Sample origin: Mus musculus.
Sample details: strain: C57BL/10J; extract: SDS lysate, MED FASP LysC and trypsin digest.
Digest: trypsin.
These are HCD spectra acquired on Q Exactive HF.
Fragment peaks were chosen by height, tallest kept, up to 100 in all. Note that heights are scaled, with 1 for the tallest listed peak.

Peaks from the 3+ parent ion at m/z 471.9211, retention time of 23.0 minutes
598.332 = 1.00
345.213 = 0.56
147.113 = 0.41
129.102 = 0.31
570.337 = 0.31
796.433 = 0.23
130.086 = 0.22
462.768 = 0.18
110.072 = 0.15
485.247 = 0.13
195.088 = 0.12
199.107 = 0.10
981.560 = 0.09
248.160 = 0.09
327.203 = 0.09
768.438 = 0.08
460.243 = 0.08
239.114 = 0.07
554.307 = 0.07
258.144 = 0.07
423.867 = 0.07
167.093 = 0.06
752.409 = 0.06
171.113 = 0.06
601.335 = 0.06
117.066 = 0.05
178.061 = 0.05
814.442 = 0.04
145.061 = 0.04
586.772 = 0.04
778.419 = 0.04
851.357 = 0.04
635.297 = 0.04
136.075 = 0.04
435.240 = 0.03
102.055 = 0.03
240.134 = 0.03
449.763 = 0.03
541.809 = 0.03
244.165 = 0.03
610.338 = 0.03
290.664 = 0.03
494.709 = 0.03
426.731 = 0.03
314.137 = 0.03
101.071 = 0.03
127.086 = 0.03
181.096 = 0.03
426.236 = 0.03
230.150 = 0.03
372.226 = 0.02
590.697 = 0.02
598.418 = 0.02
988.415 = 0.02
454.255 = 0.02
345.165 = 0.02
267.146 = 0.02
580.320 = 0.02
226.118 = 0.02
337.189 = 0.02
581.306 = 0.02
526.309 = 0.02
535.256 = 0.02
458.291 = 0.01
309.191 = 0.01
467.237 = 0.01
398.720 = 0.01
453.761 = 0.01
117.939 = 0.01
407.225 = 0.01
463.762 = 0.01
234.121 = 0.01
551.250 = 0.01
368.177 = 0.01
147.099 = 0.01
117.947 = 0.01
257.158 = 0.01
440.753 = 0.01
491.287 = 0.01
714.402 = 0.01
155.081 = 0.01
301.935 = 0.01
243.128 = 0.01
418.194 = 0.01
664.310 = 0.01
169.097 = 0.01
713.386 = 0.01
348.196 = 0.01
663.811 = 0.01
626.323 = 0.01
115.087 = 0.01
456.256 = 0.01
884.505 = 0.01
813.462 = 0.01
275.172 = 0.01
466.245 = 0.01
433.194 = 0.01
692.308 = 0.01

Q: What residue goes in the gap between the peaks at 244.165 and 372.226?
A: The match is glutamine (Q): gap 128.061, residue mass 128.059.

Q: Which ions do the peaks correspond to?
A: 101.071 is Q immonium | 110.072 is H immonium | 129.102 is y1-H2O+ | 130.086 is y1-NH3+ | 147.113 is y1+ | 167.093 is a2+ | 195.088 is b2+ | 244.165 is y2+ | 314.137 is b3-H2O+ | 372.226 is y3+ | 407.225 is y10+++ | 433.194 is b4+ | 466.245 is precursor-NH3+++ | 491.287 is y8++ | 541.809 is y9++ | 601.335 is y10-H2O++ | 610.338 is y10++ | 714.402 is y5+ | 884.505 is y7+ | 981.560 is y8+

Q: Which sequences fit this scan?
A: GHHTPGLWRQPK
P(correct): 99%
Further peaks fit a co-eluting peptide: SGPALHNSDMEQK (3+, m/z 471.89): 145.061 is b2+ | 275.172 is y2+ | 426.236 is b5+ | 535.256 is y4+ | 851.357 is y7+ | 988.415 is y8+